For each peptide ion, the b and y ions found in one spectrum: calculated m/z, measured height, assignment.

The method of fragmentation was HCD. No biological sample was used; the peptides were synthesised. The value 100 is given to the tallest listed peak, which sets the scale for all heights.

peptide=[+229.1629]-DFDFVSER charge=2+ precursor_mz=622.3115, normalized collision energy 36
175.119	60 = y1
304.162	4 = y2
345.197	25 = b1
391.194	7 = y3
490.262	4 = y4
492.266	8 = b2
607.292	100 = b3
637.330	75 = y5
752.357	6 = y6
754.361	55 = b4
853.429	24 = b5
899.426	31 = y7
940.461	14 = b6
1069.504	12 = b7

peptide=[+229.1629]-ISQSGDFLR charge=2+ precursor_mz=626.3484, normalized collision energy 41
175.119	95 = y1
288.203	9 = y2
343.254	33 = b1
430.286	19 = b2
435.271	89 = y3
550.298	2 = y4
558.345	20 = b3
607.320	5 = y5
645.377	8 = b4
694.352	8 = y6
702.398	8 = b5
817.425	100 = b6
822.410	4 = y7
909.442	31 = y8
964.494	13 = b7

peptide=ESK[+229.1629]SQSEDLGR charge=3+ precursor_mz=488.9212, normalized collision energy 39
175.119	24 = y1
217.082	9 = b2
232.140	18 = y2
338.667	2 = y6++
345.224	73 = y3
460.251	42 = y4
574.340	13 = b3
589.294	31 = y5
624.841	12 = y9++
661.372	7 = b4
668.357	5 = y10++
676.326	100 = y6
804.385	9 = y7
891.417	11 = y8

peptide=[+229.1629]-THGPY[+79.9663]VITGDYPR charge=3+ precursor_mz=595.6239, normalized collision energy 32
175.119	9 = y1
234.642	3 = b2++
263.153	4 = b3++
272.172	8 = y2
311.679	3 = b4++
331.218	5 = b1
354.669	2 = y6++
433.194	96 = b5++
435.235	35 = y3
468.277	22 = b2
482.728	100 = b6++
525.298	33 = b3
539.270	18 = b7++
550.262	4 = y4
582.260	2 = y9++
589.794	3 = b8++
607.283	33 = y5
630.787	21 = y10++
659.297	10 = y11++
675.818	8 = b10++
708.331	71 = y6
821.415	31 = y7
865.381	3 = b5
920.484	10 = y8
964.449	6 = b6
1077.533	2 = b7
1163.513	4 = y9

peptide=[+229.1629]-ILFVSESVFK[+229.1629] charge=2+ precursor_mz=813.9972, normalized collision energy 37
343.254	100 = b1
376.276	47 = y1
456.338	81 = b2
523.344	55 = y2
603.407	76 = b3
622.413	15 = y3
702.475	40 = b4
709.445	36 = y4
789.507	16 = b5
838.487	16 = y5
918.550	19 = b6
925.519	60 = y6
1005.582	23 = b7
1024.588	32 = y7
1104.650	9 = b8
1171.656	34 = y8
1251.719	8 = b9
1284.740	38 = y9